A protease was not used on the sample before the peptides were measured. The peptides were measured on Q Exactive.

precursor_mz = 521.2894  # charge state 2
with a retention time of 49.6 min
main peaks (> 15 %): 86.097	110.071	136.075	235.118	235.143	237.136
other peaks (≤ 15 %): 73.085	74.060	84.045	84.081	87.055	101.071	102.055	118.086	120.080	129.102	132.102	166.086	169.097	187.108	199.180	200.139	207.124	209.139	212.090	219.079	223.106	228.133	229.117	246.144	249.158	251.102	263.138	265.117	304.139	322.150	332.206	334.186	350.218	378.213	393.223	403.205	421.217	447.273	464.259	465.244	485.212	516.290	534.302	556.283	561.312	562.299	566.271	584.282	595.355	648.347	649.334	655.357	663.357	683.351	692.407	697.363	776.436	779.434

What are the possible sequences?
VYSPHVLNL - 99%

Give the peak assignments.
imm Y at 136.075; imm L/I at 86.097; a(2) at 235.143; int. PH at 235.118; int. HV at 237.136; imm H at 110.071; y(1) at 132.102; b(2) at 263.138; int. SPHV at 421.217; int. SPH at 322.150; int. HV-CO at 209.139; int. SPH-H2O at 304.139; b(5) at 584.282; int. PHV at 334.186; y(5) at 595.355; y(2)-NH3 at 229.117; y(2) at 246.144; y(6) at 692.407; y(2)-H2O at 228.133; int. HVL at 350.218; int. YSPH at 485.212; imm N at 87.055; a(5) at 556.283; int. YS at 251.102; int. PHVL at 447.273; y(7) at 779.434; int. HVLN at 464.259; b(5)-H2O at 566.271; int. PHVLN at 561.312; a(6) at 655.357; int. PH-CO at 207.124; b(6) at 683.351; int. YS-CO at 223.106

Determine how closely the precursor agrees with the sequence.
Against the calculated m/z of 521.2900, the error is -1.2 ppm.